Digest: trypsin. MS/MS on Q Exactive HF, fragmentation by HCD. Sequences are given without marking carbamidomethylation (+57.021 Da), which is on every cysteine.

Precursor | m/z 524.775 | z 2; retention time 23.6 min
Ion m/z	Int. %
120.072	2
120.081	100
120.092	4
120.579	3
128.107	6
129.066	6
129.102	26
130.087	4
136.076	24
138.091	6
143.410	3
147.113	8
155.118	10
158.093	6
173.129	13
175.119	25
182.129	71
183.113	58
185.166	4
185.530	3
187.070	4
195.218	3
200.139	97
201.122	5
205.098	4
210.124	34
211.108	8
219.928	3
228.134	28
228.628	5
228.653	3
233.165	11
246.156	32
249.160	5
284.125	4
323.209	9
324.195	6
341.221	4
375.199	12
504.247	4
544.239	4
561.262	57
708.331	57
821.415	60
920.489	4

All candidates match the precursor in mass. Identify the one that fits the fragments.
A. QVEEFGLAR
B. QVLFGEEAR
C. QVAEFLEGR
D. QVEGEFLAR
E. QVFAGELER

Answer: B
Matched b and y ion counts: 5 for A, 10 for B, 4 for C, 5 for D and 5 for E.

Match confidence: 99%
Peak assignments: 120.081 [imm(F)], 158.093 [y1-NH3], 175.119 [y1], 187.070 [int(GE)], 200.139 [a2], 205.098 [int(FG)], 210.124 [b2-H2O], 211.108 [b2-NH3], 228.134 [b2], 246.156 [y2], 323.209 [b3-H2O], 324.195 [b3-NH3], 341.221 [b3], 375.199 [y3], 504.247 [y4], 544.239 [y5-NH3], 561.262 [y5], 708.331 [y6], 821.415 [y7], 920.489 [y8]